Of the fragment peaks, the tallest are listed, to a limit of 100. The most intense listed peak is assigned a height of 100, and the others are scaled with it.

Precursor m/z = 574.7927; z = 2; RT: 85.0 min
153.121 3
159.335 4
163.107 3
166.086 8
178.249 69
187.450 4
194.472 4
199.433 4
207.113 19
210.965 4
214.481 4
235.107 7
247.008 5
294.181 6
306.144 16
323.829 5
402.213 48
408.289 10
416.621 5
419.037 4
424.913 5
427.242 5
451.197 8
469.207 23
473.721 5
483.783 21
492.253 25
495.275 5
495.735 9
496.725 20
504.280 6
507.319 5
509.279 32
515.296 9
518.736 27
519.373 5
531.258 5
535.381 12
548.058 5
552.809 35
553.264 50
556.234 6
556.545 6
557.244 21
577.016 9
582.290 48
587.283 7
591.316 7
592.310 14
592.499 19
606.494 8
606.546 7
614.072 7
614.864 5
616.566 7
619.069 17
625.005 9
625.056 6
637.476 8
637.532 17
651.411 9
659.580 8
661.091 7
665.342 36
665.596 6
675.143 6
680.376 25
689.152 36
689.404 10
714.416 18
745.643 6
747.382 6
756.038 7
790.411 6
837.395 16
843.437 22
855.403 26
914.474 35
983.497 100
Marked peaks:
mz,ion
166.086,y1
294.181,y2
680.376,y5
843.437,y6
914.474,y7
235.107,b2
306.144,b3
469.207,b4
582.290,b5
855.403,b7
983.497,b8
492.253,b8^2
451.197,b4-H2O
837.395,b7-H2O
207.113,a2
402.213,internal-SWK
515.296,internal-ISWK
Sequences that fit:
1. SFAYISWKF | 99%
Modified residues: none
Chemical formula: C59H77N11O13
Explained intensity: 38%
Species: Homo sapiens
Measured neutral mass: 1147.571 Da
Order not fixed by the main ion series: S1-F2, S6-W7

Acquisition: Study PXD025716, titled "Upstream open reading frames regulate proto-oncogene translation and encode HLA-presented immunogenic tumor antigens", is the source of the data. The sample was prepared from Homo sapiens. Conditions of this sample: material: CD34-enriched hematopoietic progenitor cells from mobilized blood; clinical group: benign (no hematological malignancy); extract: HLA class I peptides (W6/32 immunoaffinity); method: nano-LC-MS/MS, Orbitrap Fusion Lumos, CID, positive. Protease digestion: not performed. The technique used to fragment the peptides was CID.